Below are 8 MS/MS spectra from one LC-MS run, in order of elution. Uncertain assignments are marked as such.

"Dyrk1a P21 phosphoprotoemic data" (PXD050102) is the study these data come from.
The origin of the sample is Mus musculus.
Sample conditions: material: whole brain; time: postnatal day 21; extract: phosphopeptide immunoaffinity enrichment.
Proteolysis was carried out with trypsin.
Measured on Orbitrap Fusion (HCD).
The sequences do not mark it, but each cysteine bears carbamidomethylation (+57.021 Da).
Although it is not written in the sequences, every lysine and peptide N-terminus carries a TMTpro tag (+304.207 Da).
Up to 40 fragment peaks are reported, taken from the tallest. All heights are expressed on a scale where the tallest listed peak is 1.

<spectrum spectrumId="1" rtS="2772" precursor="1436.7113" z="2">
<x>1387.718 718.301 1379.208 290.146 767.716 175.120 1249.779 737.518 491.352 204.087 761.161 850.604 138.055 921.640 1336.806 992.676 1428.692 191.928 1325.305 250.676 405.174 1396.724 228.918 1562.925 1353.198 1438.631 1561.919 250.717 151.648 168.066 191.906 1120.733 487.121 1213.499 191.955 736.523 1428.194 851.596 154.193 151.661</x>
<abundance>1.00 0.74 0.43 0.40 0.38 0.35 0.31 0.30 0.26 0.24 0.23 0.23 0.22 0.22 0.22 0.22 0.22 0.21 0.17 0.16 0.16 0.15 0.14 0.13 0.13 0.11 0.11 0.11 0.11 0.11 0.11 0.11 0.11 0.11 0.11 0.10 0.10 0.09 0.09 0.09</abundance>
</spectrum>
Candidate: KLAAGAESPQPASGNS[Phospho]PSEDDR [0.85] / KLAAGAESPQPAS[Phospho]GNSPSEDDR [0.15]
Positional isomers that this scan does not fully resolve.
Precursor mass error: +6.4 ppm
Bonds covered: 12 of 21
Fragment ions, assuming the first: y1 (175.120), y2 (290.146), y3 (405.174), y6 (718.301), b1 (737.518), b2 (850.604), b3 (921.640), b4 (992.676), b6 (1120.733), b7 (1249.779), b8 (1336.806), b10 (1561.919), y14-H3PO4 (1438.631), precursor-H3PO4(2+) (1387.718), precursor-NH3(2+) (1428.194), precursor-NH3(2+) M+1 (1428.692), b10 M+1 (1562.925)

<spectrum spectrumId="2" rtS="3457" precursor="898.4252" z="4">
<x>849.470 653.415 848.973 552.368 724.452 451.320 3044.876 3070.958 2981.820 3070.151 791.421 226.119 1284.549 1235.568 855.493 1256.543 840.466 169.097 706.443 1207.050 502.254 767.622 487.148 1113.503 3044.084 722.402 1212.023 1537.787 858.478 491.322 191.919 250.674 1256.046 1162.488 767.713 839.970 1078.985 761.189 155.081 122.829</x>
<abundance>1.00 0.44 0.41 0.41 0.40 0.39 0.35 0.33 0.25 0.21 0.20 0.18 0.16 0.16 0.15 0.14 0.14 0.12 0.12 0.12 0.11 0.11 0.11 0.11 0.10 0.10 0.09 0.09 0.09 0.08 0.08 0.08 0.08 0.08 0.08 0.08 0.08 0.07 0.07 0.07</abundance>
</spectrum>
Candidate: TTSQS[Phospho]PDAQASCGHPQTDSVAGPAMATTK [0.90]
Precursor mass error: +1.2 ppm
Bonds covered: 8 of 28
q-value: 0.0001
Fragment ions: y1 (451.320), y2 (552.368), y3 (653.415), y4 (724.452), y5 (855.493), b4 (722.402), b21(2+) (1256.046), b22(2+) (1284.549), y4-H2O (706.443), b5-H3PO4 (791.421), b20-NH3(2+) (1212.023), b21-H3PO4(2+) (1207.050), b22-H3PO4(2+) (1235.568), internal AGP (226.119), b21(2+) M+1 (1256.543)

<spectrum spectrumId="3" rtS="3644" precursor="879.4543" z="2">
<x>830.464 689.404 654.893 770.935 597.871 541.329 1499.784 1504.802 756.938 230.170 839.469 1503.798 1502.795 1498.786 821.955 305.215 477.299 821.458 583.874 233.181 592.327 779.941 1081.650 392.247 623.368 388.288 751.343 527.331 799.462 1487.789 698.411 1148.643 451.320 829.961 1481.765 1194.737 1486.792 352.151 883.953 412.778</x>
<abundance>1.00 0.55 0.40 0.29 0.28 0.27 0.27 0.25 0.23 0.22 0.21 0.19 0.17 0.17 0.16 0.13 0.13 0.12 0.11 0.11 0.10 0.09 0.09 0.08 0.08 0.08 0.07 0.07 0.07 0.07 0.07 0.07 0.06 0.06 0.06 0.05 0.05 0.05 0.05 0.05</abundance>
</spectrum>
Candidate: SKEQLNS[Phospho]YT [0.95] / SKEQLNSYT[Phospho] [0.05]
Positional isomers that this scan does not fully resolve.
Precursor mass error: +2.7 ppm
Bonds covered: 4 of 8
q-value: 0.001
Fragment ions, assuming the first: b1 (392.247), b4 (1081.650), b4(2+) (541.329), b5 (1194.737), b5(2+) (597.871), b6(2+) (654.893), y3-H3PO4 (352.151), b7-H3PO4(2+) (689.404), b8-H3PO4(2+) (770.935), precursor-H3PO4(2+) (830.464), cleaved tag (305.215)

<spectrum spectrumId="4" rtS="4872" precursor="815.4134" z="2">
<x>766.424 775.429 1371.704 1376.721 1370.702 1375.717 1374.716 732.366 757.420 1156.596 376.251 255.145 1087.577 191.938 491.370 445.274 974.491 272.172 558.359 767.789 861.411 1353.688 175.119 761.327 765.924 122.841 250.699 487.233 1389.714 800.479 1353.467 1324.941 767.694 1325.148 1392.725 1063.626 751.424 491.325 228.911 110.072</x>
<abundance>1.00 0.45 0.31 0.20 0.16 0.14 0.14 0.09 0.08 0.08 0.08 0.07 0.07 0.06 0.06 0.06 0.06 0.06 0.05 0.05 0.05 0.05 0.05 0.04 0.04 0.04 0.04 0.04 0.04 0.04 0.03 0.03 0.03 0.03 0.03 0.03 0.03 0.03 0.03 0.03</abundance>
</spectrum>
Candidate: AS[Phospho]LLESSAAGSPR [0.99]
Precursor mass error: +1.6 ppm
Bonds covered: 7 of 12
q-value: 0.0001
Fragment ions: y1 (175.119), y2 (272.172), y8 (732.366), y9 (861.411), y10 (974.491), y11 (1087.577), b1 (376.251), y2-NH3 (255.145), y12-H3PO4 (1156.596), b2-H3PO4 (445.274), b3-H3PO4 (558.359), b5-H3PO4 (800.479), precursor-H3PO4(2+) (766.424)

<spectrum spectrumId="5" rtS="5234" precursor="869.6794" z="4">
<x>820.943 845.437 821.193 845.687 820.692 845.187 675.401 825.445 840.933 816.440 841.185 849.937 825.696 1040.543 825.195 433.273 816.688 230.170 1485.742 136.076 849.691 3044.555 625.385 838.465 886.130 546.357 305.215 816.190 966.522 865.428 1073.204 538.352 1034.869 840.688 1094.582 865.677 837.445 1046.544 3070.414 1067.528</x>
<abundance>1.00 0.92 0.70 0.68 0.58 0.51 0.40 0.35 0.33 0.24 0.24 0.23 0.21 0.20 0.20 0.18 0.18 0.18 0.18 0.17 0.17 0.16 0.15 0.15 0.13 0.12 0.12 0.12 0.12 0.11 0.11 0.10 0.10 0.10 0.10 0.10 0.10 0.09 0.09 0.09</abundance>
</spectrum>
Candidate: QLEYQQFEDDKLS[Phospho]QRSS[Phospho]SSK [0.30] / QLEYQQFEDDKLSQRS[Phospho]S[Phospho]SSK [0.30] / QLEYQQFEDDKLS[Phospho]QRS[Phospho]SSSK [0.30]
Positional isomers that this scan does not fully resolve.
Fragment ions, assuming the first: y2 (538.352), y3 (625.385), b1 (433.273), b2 (546.357), b3 (675.401), b4 (838.465), b5 (966.522), b6 (1094.582), precursor-H3PO4(4+) (845.187), precursor-NH3(4+) (865.428), Imm-Y (136.076), cleaved tag (305.215), precursor-H3PO4(4+) M+1 (845.437), precursor-H3PO4(4+) M+2 (845.687), precursor-NH3(4+) M+1 (865.677)

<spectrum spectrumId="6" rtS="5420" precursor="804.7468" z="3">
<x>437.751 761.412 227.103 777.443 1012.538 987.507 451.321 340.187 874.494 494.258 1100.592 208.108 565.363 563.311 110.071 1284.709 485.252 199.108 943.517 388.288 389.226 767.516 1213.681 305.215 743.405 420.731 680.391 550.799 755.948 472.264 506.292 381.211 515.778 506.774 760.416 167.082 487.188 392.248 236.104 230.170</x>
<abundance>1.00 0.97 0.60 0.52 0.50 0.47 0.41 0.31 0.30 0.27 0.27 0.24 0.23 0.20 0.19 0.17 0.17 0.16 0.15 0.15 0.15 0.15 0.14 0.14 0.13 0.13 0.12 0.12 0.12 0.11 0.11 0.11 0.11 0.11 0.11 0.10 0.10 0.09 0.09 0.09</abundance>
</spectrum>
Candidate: SNGPTPELLASS[Phospho]PPDNK [0.98]
Precursor mass error: -1.9 ppm
Bonds covered: 13 of 16
Fragment ions: y1 (451.321), y2 (565.363), y3 (680.391), y4 (777.443), y4(2+) (389.226), y5 (874.494), y5(2+) (437.751), b1 (392.248), b2 (506.292), b3 (563.311), b5 (761.412), b7 (987.507), b8 (1100.592), b9 (1213.681), b10 (1284.709), y4-NH3 (760.416), y6-H3PO4 (943.517), y6-H3PO4(2+) (472.264), y7-H3PO4(2+) (515.778), b5-H2O (743.405), internal PT (199.108), internal PE (227.103), internal PEL (340.187), cleaved tag (305.215)

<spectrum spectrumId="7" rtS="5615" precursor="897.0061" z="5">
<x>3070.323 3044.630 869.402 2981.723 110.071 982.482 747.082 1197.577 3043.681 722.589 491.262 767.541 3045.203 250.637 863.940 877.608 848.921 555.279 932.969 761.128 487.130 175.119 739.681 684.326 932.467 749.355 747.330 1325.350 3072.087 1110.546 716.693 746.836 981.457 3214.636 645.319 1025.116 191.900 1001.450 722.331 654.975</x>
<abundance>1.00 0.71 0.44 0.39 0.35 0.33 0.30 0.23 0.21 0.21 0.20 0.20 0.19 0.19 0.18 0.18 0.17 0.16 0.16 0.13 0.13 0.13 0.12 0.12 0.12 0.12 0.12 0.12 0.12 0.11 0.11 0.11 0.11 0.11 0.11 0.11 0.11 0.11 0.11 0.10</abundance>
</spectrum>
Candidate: S[Phospho]ASQDRLEDVTTHHPWPCSTS[Phospho]QDALSQLGQEGWHR [0.25] / S[Phospho]ASQDRLEDVTTHHPWPCS[Phospho]TSQDALSQLGQEGWHR [0.25] / S[Phospho]ASQDRLEDVTTHHPWPCST[Phospho]SQDALSQLGQEGWHR [0.10] / SAS[Phospho]QDRLEDVTTHHPWPCSTS[Phospho]QDALSQLGQEGWHR [0.10]
Positional isomers that this scan does not fully resolve.
Fragment ions, assuming the first: y1 (175.119), y4 (555.279), y5 (684.326), y7 (869.402), y8 (982.482), y9 (1110.546), y10 (1197.577), b14(2+) (981.457), b13-H3PO4(2+) (863.940), b14-H3PO4(2+) (932.467), Imm-H (110.071), b14-H3PO4(2+) M+1 (932.969)

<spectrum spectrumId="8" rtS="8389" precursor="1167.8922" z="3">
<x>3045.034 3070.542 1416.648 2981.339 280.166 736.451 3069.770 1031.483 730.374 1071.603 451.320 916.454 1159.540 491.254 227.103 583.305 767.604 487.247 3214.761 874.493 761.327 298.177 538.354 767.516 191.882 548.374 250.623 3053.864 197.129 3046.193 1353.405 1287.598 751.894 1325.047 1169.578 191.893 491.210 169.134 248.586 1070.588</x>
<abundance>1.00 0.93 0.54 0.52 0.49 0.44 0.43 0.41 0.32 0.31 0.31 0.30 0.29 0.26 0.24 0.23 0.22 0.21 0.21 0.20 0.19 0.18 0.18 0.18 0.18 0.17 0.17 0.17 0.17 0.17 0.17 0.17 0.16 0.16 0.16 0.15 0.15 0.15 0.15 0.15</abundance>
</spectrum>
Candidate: YDFWDQQEPVTVAPEVDTSSS[Phospho]PTSK [0.65] / YDFWDQQEPVTVAPEVDTSS[Phospho]SPTSK [0.15] / YDFWDQQEPVTVAPEVDTS[Phospho]SSPTSK [0.05]
Positional isomers that this scan does not fully resolve.
Fragment ions, assuming the first: y1 (451.320), y2 (538.354), y4 (736.451), b2 (583.305), b3 (730.374), b4 (916.454), b5 (1031.483), b6 (1159.540), b7 (1287.598), b8 (1416.648), internal PVT-H2O (280.166), internal PVT (298.177)